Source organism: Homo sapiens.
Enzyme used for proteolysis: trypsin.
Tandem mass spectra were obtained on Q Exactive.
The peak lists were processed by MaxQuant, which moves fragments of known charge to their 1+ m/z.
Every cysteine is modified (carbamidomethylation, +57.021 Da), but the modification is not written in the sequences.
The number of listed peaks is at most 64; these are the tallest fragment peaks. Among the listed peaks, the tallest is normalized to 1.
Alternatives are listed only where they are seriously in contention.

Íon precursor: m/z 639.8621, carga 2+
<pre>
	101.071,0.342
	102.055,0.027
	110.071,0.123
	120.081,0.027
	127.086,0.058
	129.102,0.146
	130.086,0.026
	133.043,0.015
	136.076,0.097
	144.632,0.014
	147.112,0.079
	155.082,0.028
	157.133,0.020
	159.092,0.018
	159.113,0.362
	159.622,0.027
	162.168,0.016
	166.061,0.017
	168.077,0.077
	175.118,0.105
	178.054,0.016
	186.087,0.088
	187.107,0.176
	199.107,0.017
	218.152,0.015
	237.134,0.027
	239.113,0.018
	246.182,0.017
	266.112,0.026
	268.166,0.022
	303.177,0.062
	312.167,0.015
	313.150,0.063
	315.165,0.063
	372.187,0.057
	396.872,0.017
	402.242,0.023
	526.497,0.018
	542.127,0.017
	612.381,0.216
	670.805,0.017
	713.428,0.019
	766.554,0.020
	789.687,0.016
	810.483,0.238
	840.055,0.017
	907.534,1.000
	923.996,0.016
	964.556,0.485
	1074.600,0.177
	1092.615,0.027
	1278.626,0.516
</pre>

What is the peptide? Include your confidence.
{"SVQGPPTPLVQR": "99%"}

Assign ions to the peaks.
[(101.071, "immonium Q"), (127.086, "GP-28 internal"), (155.082, "GP internal"), (159.113, "a2"), (175.118, "y1"), (186.087, "QG internal"), (187.107, "b2"), (199.107, "PT internal"), (303.177, "y2"), (315.165, "b3"), (372.187, "b4"), (402.242, "y3"), (612.381, "y5"), (713.428, "y6"), (810.483, "y7"), (907.534, "y8"), (964.556, "y9"), (1074.600, "y10-18"), (1092.615, "y10")]